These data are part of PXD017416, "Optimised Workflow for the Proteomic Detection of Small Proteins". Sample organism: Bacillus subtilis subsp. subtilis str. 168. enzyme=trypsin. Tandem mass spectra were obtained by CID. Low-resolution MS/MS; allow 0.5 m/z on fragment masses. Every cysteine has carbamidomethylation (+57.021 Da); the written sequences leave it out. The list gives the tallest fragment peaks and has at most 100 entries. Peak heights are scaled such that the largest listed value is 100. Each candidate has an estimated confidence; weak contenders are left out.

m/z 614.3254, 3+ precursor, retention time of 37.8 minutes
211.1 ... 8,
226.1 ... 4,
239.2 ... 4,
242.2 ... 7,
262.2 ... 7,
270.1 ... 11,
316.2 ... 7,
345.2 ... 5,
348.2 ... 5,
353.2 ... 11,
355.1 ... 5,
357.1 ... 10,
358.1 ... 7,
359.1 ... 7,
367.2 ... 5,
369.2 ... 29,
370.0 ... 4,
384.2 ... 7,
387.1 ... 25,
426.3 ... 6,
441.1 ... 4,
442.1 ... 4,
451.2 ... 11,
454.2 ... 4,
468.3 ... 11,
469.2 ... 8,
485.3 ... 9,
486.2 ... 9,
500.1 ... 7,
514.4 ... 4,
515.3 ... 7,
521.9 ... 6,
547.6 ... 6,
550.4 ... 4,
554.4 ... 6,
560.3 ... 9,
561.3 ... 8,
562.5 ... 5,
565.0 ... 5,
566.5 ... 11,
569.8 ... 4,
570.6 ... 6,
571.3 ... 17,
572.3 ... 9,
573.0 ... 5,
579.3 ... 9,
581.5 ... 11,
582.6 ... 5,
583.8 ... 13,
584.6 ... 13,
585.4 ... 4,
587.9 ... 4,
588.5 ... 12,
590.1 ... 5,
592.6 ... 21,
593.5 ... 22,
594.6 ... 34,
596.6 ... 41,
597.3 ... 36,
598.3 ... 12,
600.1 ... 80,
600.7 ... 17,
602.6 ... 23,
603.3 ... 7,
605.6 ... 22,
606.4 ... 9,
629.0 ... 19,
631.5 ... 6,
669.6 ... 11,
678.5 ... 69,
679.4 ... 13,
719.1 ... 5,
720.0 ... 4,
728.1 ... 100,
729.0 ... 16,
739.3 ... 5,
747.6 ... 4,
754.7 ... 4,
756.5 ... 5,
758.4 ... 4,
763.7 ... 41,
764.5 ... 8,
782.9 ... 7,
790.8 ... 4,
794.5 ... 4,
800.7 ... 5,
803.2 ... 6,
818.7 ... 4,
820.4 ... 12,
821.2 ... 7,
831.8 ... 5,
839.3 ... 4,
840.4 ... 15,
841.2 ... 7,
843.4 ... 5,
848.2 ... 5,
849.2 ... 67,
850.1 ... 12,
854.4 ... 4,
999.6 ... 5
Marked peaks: {"b3": 316.2, "y3": 348.2, "b4-H2O": 369.2, "b4-H2O iso1": 370.0, "b4": 387.1, "b5-H2O or y4-NH3": 468.3, "y4": 485.3, "y17 3+": 566.5, "y12 2+": 629.0, "y13 2+": 678.5, "y14 2+": 728.1, "y7": 756.5, "y15 2+": 763.7, "y16 2+": 820.4, "y8": 843.4, "y17 2+": 849.2, "b8": 854.4}
Candidate peptides:
  [Carbamyl]-TGNAVVLRGSSSAIHSNK - 30%
  none of these - 70%
Precursor neutral mass: 1839.954 Da